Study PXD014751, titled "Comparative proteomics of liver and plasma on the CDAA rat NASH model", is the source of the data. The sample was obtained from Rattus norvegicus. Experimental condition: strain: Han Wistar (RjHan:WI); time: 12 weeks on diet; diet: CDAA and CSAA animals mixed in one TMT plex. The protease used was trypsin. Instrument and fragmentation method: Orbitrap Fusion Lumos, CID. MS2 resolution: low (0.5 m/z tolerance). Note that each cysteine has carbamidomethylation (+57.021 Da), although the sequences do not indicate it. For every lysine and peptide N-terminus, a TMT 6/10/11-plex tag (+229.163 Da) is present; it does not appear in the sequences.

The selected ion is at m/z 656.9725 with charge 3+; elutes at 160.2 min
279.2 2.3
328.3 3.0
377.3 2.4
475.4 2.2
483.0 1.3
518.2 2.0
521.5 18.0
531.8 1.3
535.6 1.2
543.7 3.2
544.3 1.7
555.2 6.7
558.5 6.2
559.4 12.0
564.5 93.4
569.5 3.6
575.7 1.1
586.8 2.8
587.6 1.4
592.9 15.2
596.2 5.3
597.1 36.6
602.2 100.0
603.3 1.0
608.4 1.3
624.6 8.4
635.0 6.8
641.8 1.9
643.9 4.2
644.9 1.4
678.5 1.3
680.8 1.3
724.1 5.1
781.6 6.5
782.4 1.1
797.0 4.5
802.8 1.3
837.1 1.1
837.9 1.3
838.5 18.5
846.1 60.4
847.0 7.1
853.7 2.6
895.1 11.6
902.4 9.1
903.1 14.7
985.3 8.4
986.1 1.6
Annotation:
279.2  y2 +LF
475.4  b6 2+
543.7  b7 2+ +H
724.1  b10 2+ +SIC
781.6  b11 2+ +D
521.5  b11 3+
846.1  b12 2+ +E
564.5  b12 3+
902.4  b13 2+ +L
602.2  b13 3+
328.3  b4-H3PO4 2+
635.0  b9-H2O 2+
797.0  b12-H3PO4 2+
853.7  b13-H3PO4 2+
624.6  p-H3PO4 3+
Peptide matches:
  ARES[Phospho]PVHSICDELF	fairly high, 95%
Elemental formula: C79[13C]4H131N21[15N]O29PS | Theoretical neutral mass: 1967.9015 Da | Error: -3.0 ppm